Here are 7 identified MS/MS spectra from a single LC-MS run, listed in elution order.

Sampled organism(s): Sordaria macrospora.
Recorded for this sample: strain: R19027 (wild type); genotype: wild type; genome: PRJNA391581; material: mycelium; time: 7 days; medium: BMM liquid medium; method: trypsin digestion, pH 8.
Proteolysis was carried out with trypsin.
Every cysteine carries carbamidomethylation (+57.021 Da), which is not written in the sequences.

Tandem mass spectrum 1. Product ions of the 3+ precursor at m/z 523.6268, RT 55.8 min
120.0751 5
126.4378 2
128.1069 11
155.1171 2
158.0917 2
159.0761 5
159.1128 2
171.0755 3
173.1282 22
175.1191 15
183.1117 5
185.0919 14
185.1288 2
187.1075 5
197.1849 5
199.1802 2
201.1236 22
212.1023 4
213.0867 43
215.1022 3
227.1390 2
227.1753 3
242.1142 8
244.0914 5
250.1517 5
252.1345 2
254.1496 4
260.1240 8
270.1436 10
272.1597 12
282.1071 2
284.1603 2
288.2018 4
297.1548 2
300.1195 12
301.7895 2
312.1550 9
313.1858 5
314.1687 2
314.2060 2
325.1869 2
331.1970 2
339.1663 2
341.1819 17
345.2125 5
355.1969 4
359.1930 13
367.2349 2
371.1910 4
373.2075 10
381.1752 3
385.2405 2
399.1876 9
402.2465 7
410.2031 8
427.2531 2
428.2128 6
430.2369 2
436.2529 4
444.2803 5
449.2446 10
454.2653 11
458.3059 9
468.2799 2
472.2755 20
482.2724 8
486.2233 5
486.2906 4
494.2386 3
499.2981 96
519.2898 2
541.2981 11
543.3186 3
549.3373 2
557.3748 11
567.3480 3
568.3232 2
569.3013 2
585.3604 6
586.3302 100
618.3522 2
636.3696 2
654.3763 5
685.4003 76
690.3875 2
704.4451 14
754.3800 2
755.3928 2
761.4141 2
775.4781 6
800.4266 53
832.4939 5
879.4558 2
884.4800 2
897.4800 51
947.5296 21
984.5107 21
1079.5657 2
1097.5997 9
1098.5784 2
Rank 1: VTSAILSPDVSPNLR 0.99
Calculated mass: 1567.8570 Da | Intensity explained: 79% | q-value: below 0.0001 | Protein match: D-3-phosphoglycerate dehydrogenase (SMACR_03452, A0A8S8ZXM4) | Order not shown by the fragments: V1-T2, S3-A4
Ion assignments:
* 175.1191 = y1
* 288.2018 = y2
* 402.2465 = y3
* 499.2981 = y4
* 250.1517 = y4^2+
* 586.3302 = y5
* 685.4003 = y6
* 800.4266 = y7
* 897.4800 = y8
* 449.2446 = y8^2+
* 984.5107 = y9
* 1097.5997 = y10
* 201.1236 = b2
* 359.1930 = b4
* 472.2755 = b5
* 585.3604 = b6
* 884.4800 = b9
* 158.0917 = y1-NH3
* 482.2724 = y4-NH3
* 568.3232 = y5-H2O
* 569.3013 = y5-NH3
* 183.1117 = b2-H2O
* 270.1436 = b3-H2O
* 341.1819 = b4-H2O
* 454.2653 = b5-H2O
* 567.3480 = b6-H2O
* 654.3763 = b7-H2O
* 173.1282 = a2
* 331.1970 = a4
* 444.2803 = a5
* 159.0761 = internal SA
* 159.1128 = internal VS-CO
* 185.0919 = internal SP
* 185.1288 = internal AI
* 187.1075 = internal VS
* 199.1802 = internal IL-CO
* 212.1023 = internal PN
* 213.0867 = internal PD
* 215.1022 = internal DV
* 227.1753 = internal IL
* 242.1142 = internal TSA-H2O
* 254.1496 = internal SAI-H2O
* 260.1240 = internal TSA
* 272.1597 = internal SAI
* 282.1071 = internal SPD-H2O
* 284.1603 = internal VSP
* 300.1195 = internal SPD
* 312.1550 = internal PDV
* 314.2060 = internal ILS
* 325.1869 = internal PNL
* 373.2075 = internal TSAI
* 399.1876 = internal SPDV

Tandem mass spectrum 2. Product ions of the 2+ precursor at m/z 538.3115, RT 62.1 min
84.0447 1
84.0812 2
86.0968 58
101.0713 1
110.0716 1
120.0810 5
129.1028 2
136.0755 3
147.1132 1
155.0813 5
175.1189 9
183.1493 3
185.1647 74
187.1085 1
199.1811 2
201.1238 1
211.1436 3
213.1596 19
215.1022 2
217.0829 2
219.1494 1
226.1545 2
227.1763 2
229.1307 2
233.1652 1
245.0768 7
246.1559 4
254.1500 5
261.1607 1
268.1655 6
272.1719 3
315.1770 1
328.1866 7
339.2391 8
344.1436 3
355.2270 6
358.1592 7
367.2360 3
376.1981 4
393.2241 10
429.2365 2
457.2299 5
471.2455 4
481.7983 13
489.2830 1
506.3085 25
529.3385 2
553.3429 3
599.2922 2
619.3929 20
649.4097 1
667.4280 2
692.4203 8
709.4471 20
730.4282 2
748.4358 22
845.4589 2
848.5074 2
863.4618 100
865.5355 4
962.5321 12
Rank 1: LVDEILFAR 0.99
Calculated mass: 1074.6073 Da | Intensity explained: 79% | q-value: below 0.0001 | Protein match: DNA damage-binding protein 1 (SMACR_04731, A0A8S8ZEN6) | Order not shown by the fragments: none
Ion assignments:
* 175.1189 = y1
* 246.1559 = y2
* 393.2241 = y3
* 506.3085 = y4
* 619.3929 = y5
* 748.4358 = y6
* 863.4618 = y7
* 962.5321 = y8
* 213.1596 = b2
* 328.1866 = b3
* 457.2299 = b4
* 229.1307 = y2-NH3
* 376.1981 = y3-NH3
* 489.2830 = y4-NH3
* 730.4282 = y6-H2O
* 845.4589 = y7-H2O
* 185.1647 = a2
* 429.2365 = a4
* 187.1085 = internal VD-CO
* 199.1811 = internal IL-CO
* 215.1022 = internal VD
* 217.0829 = internal DE-CO
* 227.1763 = internal IL
* 233.1652 = internal LF-CO
* 245.0768 = internal DE
* 261.1607 = internal LF
* 344.1436 = internal VDE
* 358.1592 = internal DEI
* 471.2455 = internal DEIL
* 84.0447 = imm(E-H2O)
* 86.0968 = imm(L/I)
* 120.0810 = imm(F)

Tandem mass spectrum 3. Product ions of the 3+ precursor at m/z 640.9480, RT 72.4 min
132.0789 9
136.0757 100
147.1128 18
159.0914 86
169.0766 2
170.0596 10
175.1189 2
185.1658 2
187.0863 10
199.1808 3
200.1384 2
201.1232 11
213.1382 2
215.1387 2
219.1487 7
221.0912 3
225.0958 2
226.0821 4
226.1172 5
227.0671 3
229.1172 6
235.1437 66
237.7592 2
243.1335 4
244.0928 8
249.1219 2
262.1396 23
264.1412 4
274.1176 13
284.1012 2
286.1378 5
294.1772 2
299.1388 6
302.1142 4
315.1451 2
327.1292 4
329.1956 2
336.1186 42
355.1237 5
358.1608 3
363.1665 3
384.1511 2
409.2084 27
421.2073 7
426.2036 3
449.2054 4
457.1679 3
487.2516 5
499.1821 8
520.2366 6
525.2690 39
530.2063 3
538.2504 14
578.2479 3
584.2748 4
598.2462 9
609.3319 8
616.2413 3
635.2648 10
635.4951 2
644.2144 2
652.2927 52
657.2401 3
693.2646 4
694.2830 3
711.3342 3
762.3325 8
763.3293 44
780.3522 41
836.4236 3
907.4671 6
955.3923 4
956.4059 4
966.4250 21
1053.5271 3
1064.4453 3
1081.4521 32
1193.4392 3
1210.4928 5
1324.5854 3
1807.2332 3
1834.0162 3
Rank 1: VYYGDLEDWQNEFDK 0.99
Calculated mass: 1919.8214 Da | Intensity explained: 75% | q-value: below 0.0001 | Order not shown by the fragments: V1-Y3, G4-D5
Ion assignments:
* 147.1128 = y1
* 262.1396 = y2
* 409.2084 = y3
* 538.2504 = y4
* 652.2927 = y5
* 780.3522 = y6
* 966.4250 = y7
* 1081.4521 = y8
* 1210.4928 = y9
* 426.2036 = b3
* 598.2462 = b5
* 711.3342 = b6
* 520.2366 = y4-H2O
* 763.3293 = y6-NH3
* 235.1437 = a2
* 635.2648 = precursor-NH3^3+
* 201.1232 = internal DL-CO
* 215.1387 = internal LE-CO
* 221.0912 = internal YG
* 226.0821 = internal NE-H2O
* 229.1172 = internal DL
* 243.1335 = internal LE
* 244.0928 = internal NE
* 274.1176 = internal DW-CO
* 286.1378 = internal GDL
* 302.1142 = internal DW
* 315.1451 = internal WQ
* 336.1186 = internal YGD
* 358.1608 = internal DLE
* 449.2054 = internal YGDL
* 499.1821 = internal YYGD
* 136.0757 = imm(Y)
* 159.0914 = imm(W)

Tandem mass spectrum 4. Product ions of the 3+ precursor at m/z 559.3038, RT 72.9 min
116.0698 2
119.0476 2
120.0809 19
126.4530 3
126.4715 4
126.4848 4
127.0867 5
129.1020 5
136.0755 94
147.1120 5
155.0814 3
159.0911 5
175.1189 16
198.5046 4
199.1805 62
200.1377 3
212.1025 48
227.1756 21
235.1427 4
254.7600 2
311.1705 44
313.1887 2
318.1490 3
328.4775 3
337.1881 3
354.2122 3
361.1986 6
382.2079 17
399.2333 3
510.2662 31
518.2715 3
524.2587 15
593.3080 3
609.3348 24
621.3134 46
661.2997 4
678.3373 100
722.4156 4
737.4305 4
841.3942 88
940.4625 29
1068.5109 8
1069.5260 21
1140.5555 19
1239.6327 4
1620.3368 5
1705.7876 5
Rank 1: ILPNVAQVYGPYWR 0.99
Calculated mass: 1674.8882 Da | Intensity explained: 82% | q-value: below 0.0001 | Protein match: E3 ubiquitin-protein ligase listerin (SMACR_04659, A0A8S8ZRZ2) | Order not shown by the fragments: P3-A6
Ion assignments:
* 175.1189 = y1
* 361.1986 = y2
* 524.2587 = y3
* 621.3134 = y4
* 678.3373 = y5
* 841.3942 = y6
* 940.4625 = y7
* 1068.5109 = y8
* 227.1756 = b2
* 661.2997 = y5-NH3
* 199.1805 = a2
* 127.0867 = internal GP-CO
* 155.0814 = internal GP
* 212.1025 = internal PN
* 311.1705 = internal PNV
* 382.2079 = internal PNVA
* 510.2662 = internal PNVAQ
* 609.3348 = internal PNVAQV
* 136.0755 = imm(Y)
* 159.0911 = imm(W)

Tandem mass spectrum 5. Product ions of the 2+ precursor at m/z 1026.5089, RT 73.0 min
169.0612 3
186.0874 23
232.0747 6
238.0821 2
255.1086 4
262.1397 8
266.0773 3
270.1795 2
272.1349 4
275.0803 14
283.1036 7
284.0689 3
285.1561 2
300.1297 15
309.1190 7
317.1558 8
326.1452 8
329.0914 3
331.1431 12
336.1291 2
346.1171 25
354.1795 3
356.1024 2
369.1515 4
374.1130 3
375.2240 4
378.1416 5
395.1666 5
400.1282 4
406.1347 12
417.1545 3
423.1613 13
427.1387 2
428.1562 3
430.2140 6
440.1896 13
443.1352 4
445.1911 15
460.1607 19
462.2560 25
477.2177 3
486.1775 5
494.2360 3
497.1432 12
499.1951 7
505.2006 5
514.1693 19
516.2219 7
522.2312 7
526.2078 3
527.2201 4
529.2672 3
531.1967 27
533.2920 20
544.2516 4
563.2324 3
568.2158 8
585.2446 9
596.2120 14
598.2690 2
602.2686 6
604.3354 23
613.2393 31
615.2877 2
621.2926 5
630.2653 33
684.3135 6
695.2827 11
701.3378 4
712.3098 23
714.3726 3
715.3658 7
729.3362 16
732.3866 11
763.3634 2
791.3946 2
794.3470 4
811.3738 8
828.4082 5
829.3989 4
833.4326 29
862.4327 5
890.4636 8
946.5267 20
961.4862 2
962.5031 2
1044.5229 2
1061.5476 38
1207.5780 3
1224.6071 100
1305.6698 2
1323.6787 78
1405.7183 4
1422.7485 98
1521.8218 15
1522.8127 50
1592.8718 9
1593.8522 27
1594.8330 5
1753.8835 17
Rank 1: NANCAVVVYDITQAASLDK 0.99
Calculated mass: 2050.9994 Da | Intensity explained: 68% | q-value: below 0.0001 | Protein match: GTP-binding protein ypt5 (SMACR_01582, A0A8S9A339) | Order not shown by the fragments: N1-A2, D18-K19
Ion assignments:
* 262.1397 = y2
* 375.2240 = y3
* 462.2560 = y4
* 533.2920 = y5
* 604.3354 = y6
* 732.3866 = y7
* 833.4326 = y8
* 946.5267 = y9
* 1061.5476 = y10
* 1224.6071 = y11
* 1323.6787 = y12
* 1422.7485 = y13
* 1521.8218 = y14
* 1592.8718 = y15
* 186.0874 = b2
* 300.1297 = b3
* 460.1607 = b4
* 531.1967 = b5
* 630.2653 = b6
* 729.3362 = b7
* 828.4082 = b8
* 714.3726 = y7-H2O
* 715.3658 = y7-NH3
* 1044.5229 = y10-NH3
* 1207.5780 = y11-NH3
* 1305.6698 = y12-H2O
* 1405.7183 = y13-NH3
* 169.0612 = b2-NH3
* 283.1036 = b3-NH3
* 443.1352 = b4-NH3
* 514.1693 = b5-NH3
* 613.2393 = b6-NH3
* 712.3098 = b7-NH3
* 811.3738 = b8-NH3
* 272.1349 = a3
* 602.2686 = a6
* 701.3378 = a7
* 232.0747 = internal CA
* 270.1795 = internal AVV
* 275.0803 = internal NC
* 331.1431 = internal CAV
* 346.1171 = internal ANC
* 417.1545 = internal ANCA
* 430.2140 = internal CAVV

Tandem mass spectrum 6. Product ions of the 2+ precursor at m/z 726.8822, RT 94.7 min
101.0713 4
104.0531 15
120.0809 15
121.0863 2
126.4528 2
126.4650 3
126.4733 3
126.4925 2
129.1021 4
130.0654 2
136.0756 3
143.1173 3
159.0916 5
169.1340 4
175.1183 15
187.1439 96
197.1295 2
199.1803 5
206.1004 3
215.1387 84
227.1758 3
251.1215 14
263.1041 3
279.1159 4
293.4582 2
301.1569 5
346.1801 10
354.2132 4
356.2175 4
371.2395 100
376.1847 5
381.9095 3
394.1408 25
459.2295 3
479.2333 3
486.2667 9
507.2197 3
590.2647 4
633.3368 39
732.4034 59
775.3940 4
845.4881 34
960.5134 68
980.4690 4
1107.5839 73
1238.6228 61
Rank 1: TLMFDIVFDPVR 0.99
Calculated mass: 1451.7483 Da | Intensity explained: 90% | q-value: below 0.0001 | Protein match: Presequence protease, mitochondrial (SMACR_03974, A0A8S9A2H5) | Order not shown by the fragments: T1-L2, P10-V11
Ion assignments:
* 175.1183 = y1
* 371.2395 = y3
* 486.2667 = y4
* 633.3368 = y5
* 732.4034 = y6
* 845.4881 = y7
* 960.5134 = y8
* 1107.5839 = y9
* 1238.6228 = y10
* 215.1387 = b2
* 346.1801 = b3
* 354.2132 = y3-NH3
* 197.1295 = b2-H2O
* 590.2647 = b5-H2O
* 187.1439 = a2
* 251.1215 = internal MF-CO
* 263.1041 = internal FD
* 279.1159 = internal MF
* 376.1847 = internal FDI
* 394.1408 = internal MFD
* 104.0531 = imm(M)
* 120.0809 = imm(F)

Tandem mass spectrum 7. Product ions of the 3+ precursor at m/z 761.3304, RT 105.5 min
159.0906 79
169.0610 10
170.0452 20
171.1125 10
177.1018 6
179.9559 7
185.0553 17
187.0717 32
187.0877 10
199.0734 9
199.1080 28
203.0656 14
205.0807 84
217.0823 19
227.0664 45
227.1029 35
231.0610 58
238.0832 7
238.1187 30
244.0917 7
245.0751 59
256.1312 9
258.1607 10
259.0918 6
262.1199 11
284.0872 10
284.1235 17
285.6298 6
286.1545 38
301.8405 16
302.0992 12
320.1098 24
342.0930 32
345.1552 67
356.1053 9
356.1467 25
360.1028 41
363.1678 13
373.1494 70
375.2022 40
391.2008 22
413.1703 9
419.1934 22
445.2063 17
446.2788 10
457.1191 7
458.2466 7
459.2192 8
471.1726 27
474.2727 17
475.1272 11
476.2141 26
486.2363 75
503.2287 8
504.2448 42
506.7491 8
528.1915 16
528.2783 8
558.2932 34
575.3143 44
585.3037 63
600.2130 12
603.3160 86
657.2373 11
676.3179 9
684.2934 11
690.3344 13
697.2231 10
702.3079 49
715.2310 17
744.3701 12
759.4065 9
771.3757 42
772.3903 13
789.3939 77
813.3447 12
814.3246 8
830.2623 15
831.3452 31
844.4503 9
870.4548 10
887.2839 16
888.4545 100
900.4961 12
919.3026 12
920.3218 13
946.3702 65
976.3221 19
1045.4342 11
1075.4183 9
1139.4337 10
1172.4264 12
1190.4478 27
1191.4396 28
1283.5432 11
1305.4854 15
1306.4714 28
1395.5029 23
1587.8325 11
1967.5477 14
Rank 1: EGGFLVWVPTGYGPEEDEDDA 0.99
Calculated mass: 2280.9699 Da | Intensity explained: 48% | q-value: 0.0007 | Protein match: Uncharacterized protein (SMACR_03386, A0A8S8ZVD7) | Order not shown by the fragments: E1-G2, F4-L5, P9-Y12, P14-E18, D20-A21
Ion assignments:
* 205.0807 = y2
* 320.1098 = y3
* 919.3026 = y8
* 976.3221 = y9
* 187.0717 = b2
* 244.0917 = b3
* 504.2448 = b5
* 603.3160 = b6
* 789.3939 = b7
* 888.4545 = b8
* 302.0992 = y3-H2O
* 169.0610 = b2-H2O
* 373.1494 = b4-H2O
* 486.2363 = b5-H2O
* 585.3037 = b6-H2O
* 771.3757 = b7-H2O
* 870.4548 = b8-H2O
* 575.3143 = a6
* 262.1199 = internal GGF
* 284.1235 = internal GPE
* 342.0930 = internal DED-H2O
* 356.1467 = internal PEE
* 360.1028 = internal DED
* 375.2022 = internal GGFL
* 419.1934 = internal PTGY
* 471.1726 = internal PEED
* 475.1272 = internal DEDD
* 476.2141 = internal PTGYG
* 600.2130 = internal PEEDE
* 159.0906 = imm(W)